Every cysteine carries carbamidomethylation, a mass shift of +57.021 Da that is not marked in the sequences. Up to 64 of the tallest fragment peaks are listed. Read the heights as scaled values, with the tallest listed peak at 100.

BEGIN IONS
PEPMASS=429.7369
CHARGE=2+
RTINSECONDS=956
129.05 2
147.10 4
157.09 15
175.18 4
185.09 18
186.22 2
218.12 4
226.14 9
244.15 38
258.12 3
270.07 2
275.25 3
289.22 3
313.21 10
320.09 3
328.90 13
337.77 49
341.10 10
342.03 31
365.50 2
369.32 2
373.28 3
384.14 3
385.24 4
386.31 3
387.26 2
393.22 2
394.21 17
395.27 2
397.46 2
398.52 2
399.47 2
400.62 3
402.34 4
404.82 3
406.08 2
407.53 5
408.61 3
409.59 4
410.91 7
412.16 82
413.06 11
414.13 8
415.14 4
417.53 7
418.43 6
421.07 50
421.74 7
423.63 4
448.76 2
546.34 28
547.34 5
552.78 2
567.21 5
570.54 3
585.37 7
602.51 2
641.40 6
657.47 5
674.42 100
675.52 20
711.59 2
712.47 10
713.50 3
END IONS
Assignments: 147.10 y1, 157.09 a2, 185.09 b2, 218.12 y2, 289.22 y3, 313.21 b3, 328.90 y6-H2O^2+, 337.77 y6^2+, 394.21 y7^2+, 421.07 precursor-H2O^2+, 546.34 y5, 547.34 y5 isotope, 641.40 b6, 674.42 y6, 675.52 y6 isotope, 712.47 b7, 713.50 b7 isotope
Possible peptides:
  AIQEQAAK [0.99]
Modified residues: none
Calculated mass: 857.4607 Da
Error: -1.7 ppm
Backbone bonds with an ion: 6 of 7
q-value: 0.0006
Protein match: Glutamate-1-semialdehyde 2,1-aminomutase 2 (hemL2, A6QI46)

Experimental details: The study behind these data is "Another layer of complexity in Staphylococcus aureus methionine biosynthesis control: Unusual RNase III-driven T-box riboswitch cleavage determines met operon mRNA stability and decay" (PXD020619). Sample from Staphylococcus aureus subsp. aureus str. Newman. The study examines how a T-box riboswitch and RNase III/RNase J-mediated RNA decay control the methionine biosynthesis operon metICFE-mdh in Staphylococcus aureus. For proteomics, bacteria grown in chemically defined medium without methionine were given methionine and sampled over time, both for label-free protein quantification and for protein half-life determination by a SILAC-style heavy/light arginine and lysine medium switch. Digestion of the proteins employed trypsin. The fragments were produced by CID. Expect fragment mass errors of up to 0.5 m/z.